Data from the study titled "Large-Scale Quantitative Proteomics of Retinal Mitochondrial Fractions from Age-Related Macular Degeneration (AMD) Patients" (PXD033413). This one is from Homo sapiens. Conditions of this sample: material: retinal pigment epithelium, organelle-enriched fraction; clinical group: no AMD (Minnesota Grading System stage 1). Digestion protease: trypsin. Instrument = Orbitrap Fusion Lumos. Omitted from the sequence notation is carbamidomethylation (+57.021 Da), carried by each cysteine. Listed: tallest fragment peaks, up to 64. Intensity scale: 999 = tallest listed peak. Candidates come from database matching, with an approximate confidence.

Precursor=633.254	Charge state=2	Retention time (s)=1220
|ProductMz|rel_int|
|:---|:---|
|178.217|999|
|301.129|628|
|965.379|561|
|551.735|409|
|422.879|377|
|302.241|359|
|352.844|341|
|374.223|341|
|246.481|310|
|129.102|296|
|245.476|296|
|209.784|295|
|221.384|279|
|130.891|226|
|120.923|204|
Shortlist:
  YHCENPASCK [tentative]
Precursor neutral mass: 1264.493 Da
Ion assignments:
y1-H2O 129.102
b2 301.129
y9(2+) 551.735
y8 965.379